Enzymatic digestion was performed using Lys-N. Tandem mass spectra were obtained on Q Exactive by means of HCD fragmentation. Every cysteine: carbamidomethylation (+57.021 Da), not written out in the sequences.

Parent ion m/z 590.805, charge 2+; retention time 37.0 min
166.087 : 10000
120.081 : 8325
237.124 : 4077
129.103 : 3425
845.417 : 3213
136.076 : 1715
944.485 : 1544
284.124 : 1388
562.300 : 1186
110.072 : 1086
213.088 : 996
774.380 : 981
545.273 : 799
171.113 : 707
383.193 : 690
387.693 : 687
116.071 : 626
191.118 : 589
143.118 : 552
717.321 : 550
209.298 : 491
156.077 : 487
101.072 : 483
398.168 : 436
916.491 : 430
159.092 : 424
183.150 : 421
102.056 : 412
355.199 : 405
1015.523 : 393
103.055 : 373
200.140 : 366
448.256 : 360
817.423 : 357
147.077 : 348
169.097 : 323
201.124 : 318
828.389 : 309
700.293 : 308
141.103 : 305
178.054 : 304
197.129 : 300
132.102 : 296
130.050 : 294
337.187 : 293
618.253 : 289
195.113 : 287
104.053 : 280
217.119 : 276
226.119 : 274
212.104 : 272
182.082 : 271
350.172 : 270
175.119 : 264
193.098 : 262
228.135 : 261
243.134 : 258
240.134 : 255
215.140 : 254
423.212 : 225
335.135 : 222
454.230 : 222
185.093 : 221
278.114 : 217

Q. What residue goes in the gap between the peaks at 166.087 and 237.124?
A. gap=71.037; residue=alanine (A); residue mass=71.037

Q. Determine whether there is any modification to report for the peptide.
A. No, there is none to report.

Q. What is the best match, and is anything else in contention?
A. KVGYNPDAVAF
Certainty: firm

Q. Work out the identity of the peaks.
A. imm. F at 120.081 | imm. Y at 136.076 | int(AV-28) at 143.118 | y1 at 166.087 | int(AV) at 171.113 | int(PD-28) at 185.093 | int(NP) at 212.104 | int(PD) at 213.088 | y2 at 237.124 | int(YN) at 278.114 | int(PDA) at 284.124 | int(GYN) at 335.135 | int(PDAV) at 383.193 | b7^2 at 387.693 | int(NPDA) at 398.168 | b8^2 at 423.212 | b4 at 448.256 | int(PDAVA) at 454.230 | b5-17 at 545.273 | b5 at 562.300 | b7 at 774.380 | a8 at 817.423 | b8-17 at 828.389 | b8 at 845.417 | a9 at 916.491 | b9 at 944.485 | b10 at 1015.523

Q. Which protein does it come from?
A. Elongation factor 1-alpha (A0A1I8GGZ6), residues 181 to 191 (other genes whose proteins hold it: 6).

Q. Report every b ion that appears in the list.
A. b4, b5, b7, b8, b9 and b10.

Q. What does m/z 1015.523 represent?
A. That peak, m/z 1015.523, is b10: the first 10 residues (KVGYNPDAVA), charge 1+.

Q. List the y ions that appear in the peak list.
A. y1 and y2.